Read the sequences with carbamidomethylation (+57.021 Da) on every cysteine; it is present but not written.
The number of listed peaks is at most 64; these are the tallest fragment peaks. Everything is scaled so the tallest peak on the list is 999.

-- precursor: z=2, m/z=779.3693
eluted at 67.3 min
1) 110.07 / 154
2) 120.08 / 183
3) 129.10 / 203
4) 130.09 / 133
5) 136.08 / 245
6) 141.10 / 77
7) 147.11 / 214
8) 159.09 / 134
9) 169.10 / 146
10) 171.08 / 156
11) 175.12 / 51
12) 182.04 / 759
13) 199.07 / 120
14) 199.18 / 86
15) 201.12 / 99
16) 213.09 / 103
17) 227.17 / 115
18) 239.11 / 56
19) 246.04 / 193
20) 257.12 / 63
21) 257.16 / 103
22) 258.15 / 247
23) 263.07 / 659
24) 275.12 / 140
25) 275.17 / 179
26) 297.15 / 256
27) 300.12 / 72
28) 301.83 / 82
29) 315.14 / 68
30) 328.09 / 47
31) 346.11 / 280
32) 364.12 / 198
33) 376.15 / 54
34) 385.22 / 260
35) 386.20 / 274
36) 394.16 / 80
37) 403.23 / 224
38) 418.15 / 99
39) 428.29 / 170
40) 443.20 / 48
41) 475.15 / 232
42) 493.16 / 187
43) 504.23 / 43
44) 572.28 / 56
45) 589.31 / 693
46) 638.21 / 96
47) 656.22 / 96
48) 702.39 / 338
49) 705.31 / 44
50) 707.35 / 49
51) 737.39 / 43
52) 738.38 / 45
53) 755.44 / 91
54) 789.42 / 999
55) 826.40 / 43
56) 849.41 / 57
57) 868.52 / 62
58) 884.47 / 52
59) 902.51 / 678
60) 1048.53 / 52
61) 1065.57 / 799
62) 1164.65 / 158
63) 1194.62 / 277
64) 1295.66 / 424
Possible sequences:
1. DM[Oxidation]TEYLSLWQQK	99%
Molecular formula: C69H104N16O23S; Calculated mass: 1556.7181 Da; Precursor error: +3.8 ppm; Cleavages seen: 10 of 11; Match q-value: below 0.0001; Protein match: Peptide N-acetyl-beta-D-glucosaminyl asparaginase amidase A N-terminal domain-containing protein (SMACR_08359, A0A8S8ZKQ0); Taxon: Sordaria macrospora
Fragment matches: y6 789.42 | y8 1065.57 | y4 589.31 | y7 902.51 | b2 263.07 | y10 1295.66 | y5 702.39 | b3-H2O 346.11 | y9 1194.62 | y3-NH3 386.20 | y3-H2O 385.22 | y2-NH3 258.15 | Imm-Y 136.08 | b4-H2O 475.15 | y3 403.23 | y1 147.11 | y1-H2O 129.10 | b3 364.12 | b4 493.16 | y2 275.17 | Imm-W 159.09 | y1-NH3 130.09 | b2-CH4SO 199.07 | y2-H2O 257.16 | internal LS 201.12 | b5-H2O 638.21 | b5 656.22 | internal TEY 394.16 | b3-CH4SO 300.12 | internal WQ 315.14 | internal QQ 257.12 | y4-NH3 572.28 | internal WQQ 443.20 | b6-CH4SO 705.31

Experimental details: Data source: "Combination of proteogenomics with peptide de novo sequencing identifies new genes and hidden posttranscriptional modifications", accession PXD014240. Taxonomy: Sordaria macrospora. Experimental condition: strain: R19027 (wild type); genotype: wild type; genome: PRJNA391581; material: mycelium; time: 7 days; medium: BMM liquid medium; method: trypsin digestion, pH 8. Protein digestion was performed with trypsin.